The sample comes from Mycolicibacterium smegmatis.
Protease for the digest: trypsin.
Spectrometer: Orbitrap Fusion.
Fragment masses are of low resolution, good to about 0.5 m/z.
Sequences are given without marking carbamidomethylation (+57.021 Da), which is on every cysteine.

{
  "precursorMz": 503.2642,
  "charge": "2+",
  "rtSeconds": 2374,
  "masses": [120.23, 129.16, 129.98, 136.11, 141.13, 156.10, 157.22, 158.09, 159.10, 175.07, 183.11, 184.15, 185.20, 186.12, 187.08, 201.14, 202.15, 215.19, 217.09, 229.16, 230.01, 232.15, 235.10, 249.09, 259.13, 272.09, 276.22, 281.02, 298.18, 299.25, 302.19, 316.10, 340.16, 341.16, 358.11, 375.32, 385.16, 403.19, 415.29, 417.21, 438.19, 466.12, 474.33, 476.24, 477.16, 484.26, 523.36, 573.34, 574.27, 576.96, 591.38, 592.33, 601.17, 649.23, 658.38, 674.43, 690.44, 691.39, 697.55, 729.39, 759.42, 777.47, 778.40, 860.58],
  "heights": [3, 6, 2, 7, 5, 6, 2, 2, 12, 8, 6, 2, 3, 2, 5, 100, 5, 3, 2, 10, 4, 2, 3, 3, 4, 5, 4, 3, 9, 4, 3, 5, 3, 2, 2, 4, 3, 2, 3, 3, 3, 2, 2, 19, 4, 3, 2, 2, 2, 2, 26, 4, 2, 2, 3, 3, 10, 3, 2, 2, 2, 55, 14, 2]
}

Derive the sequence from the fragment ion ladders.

Since the precursor at m/z 503.2642 has charge 2+, its neutral mass is 1004.514 Da.

y ladder (C-terminus first), start = water + proton (19.018):
y1 175.07: +156.05 = R
y2 276.22: +101.15 = T
y3 375.32: +99.10 = V
y4 476.24: +100.92 = T
y5 591.38: +115.14 = D
y6 690.44: +99.06 = V
y7 777.47: +87.03 = S
From the last y ion to the whole peptide (MH+): 228.05 = a gap (could be D + L/I, or E + V, or M + P, or N + N, in either order)

b series, reading in from the N-terminus, initial value a proton (1.007):
b2 229.16: +228.15 = a gap (could be D + L/I, or E + V, or M + P, or N + N, in either order)
b3 316.10: +86.94 = S
b4 415.29: +99.19 = V

Partial sequence: {228.15}SVDTVTR.

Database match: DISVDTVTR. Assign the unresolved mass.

228.15: DI, 228.111 by calculation
Calculated mass 1004.514 Da; observed 1004.514 Da.

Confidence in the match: 99%
Ions assigned: 201.14 a2, 777.47 y7, 591.38 y5, 476.24 y4, 778.40 y7 M+1, 690.44 y6, 229.16 b2, 298.18 b3-H2O, 175.07 y1, 316.10 b3, 477.16 y4 M+1, 259.13 y2-NH3, 375.32 y3, 592.33 y5 M+1, 276.22 y2, 415.29 b4, 691.39 y6 M+1